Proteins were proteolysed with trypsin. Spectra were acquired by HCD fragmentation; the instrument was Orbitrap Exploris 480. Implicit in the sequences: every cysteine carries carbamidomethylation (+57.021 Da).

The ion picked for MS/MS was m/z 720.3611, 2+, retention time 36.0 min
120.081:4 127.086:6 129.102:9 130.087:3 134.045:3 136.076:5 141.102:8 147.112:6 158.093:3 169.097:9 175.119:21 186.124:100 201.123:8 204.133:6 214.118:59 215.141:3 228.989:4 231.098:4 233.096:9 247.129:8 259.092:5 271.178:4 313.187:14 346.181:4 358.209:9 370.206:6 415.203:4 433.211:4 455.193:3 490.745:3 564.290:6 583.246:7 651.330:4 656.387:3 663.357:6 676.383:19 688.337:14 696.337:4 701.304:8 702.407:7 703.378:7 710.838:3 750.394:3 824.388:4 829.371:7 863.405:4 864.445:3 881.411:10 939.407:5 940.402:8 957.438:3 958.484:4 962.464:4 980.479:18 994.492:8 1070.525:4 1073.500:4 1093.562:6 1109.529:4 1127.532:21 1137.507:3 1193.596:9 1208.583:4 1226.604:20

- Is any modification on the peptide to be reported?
  Modifications to report: none.

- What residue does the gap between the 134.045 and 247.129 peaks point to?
  For a gap of 113.084, the match is leucine or isoleucine (L/I), with residue mass 113.084.

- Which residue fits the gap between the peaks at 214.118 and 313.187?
  gap=99.069; residue=valine (V); residue mass=99.068

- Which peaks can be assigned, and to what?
  * 134.045 = y1+
* 186.124 = a2+
* 214.118 = b2+
* 231.098 = internal TE
* 247.129 = y2+
* 313.187 = b3+
* 370.206 = b4+
* 455.193 = internal HSTE
* 701.304 = y6+
* 829.371 = y8+
* 939.407 = y9-H2O+
* 940.402 = y9-NH3+
* 957.438 = y9+
* 1070.525 = y10+
* 1109.529 = y11-H2O+
* 1127.532 = y11+
* 1193.596 = b12+
* 1208.583 = y12-H2O+
* 1226.604 = y12+

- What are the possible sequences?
  NVVGLQGAHSTEID
Estimated confidence: confident, 99%
Alternative assignments: none close

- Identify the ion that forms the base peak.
  The peak at m/z 186.124 is assigned to a2+, which represents the first 2 residues (NV), charge 1+, minus CO.

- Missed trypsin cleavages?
  Zero missed sites.

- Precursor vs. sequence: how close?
  By calculation the m/z is 720.3599, which means an error of +1.7 ppm.

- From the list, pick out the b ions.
  b2, b3, b4 and b12.